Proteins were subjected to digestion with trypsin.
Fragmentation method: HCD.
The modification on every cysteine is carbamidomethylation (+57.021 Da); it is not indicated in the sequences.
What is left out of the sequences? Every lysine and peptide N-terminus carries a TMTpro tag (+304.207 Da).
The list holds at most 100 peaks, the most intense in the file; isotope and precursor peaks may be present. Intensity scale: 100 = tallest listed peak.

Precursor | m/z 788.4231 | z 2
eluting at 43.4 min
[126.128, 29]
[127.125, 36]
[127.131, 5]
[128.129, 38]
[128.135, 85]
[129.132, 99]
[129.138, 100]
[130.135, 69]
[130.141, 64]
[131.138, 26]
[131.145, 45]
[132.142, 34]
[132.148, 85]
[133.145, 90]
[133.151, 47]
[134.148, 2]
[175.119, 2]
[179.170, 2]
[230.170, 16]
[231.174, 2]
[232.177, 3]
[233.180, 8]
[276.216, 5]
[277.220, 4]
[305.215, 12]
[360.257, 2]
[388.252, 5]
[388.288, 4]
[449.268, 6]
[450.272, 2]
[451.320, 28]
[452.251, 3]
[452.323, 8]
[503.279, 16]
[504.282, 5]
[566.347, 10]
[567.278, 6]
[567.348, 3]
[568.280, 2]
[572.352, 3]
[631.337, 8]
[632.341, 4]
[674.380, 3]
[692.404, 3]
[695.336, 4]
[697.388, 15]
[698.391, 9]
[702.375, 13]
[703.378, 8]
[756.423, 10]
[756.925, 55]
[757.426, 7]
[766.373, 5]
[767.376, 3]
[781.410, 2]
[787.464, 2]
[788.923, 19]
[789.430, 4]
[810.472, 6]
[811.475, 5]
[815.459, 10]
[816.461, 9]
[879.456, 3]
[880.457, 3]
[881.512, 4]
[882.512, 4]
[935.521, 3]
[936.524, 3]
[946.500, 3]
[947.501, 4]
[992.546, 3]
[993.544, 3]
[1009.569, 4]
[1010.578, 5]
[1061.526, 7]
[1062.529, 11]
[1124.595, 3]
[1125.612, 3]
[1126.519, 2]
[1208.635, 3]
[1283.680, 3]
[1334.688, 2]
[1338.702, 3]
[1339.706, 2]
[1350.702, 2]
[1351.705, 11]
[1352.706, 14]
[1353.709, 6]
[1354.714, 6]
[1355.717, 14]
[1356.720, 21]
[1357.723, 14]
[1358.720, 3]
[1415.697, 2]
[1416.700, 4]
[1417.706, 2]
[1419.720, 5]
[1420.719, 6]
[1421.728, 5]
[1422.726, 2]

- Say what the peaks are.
  y1 +K at 451.32, y2 +D at 566.35, y3 +M at 697.39, y4 +I at 810.47, y5 +A at 881.51, y6 +Q at 1009.57, y7 +D at 1124.60, b1 +M(ox) at 452.25, b2 +D at 567.28, b3 +Q at 695.34, b4 +A at 766.37, b5 +I at 879.46, y6-NH3 at 992.55, b2-CH4SO at 503.28, b3-CH4SO at 631.34, b4-CH4SO at 702.38, b5-CH4SO at 815.46, b6-CH4SO at 946.50, b7-CH4SO at 1061.53, p-CH4SO 2+ at 756.42, intact tag at 305.22, tag reporter at 126.13, tag reporter at 127.13, tag reporter at 127.13, tag reporter at 128.13, tag reporter at 128.14, tag reporter at 129.13, tag reporter at 129.14, tag reporter at 130.14, tag reporter at 130.14, tag reporter at 131.14, tag reporter at 131.15, tag reporter at 132.14, tag reporter at 132.15, tag reporter at 133.15, tag reporter at 133.15, tag reporter at 134.15, y1 isotope at 452.32, b2-CH4SO isotope at 504.28, y2 isotope at 567.35, b2 isotope at 568.28, b3-CH4SO isotope at 632.34, y3 isotope at 698.39, b4-CH4SO isotope at 703.38, b4 isotope at 767.38, y4 isotope at 811.48, b5-CH4SO isotope at 816.46, b5 isotope at 880.46, y5 isotope at 882.51, y6-NH3 isotope at 993.54, y6 isotope at 1010.58

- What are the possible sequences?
  M(ox)DQAIMDK (0.99)

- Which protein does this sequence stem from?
  Non-structural protein 1 (NS1, A0A481WA27, Influenza A), residues 119 to 126 (other genes whose proteins hold it: 1).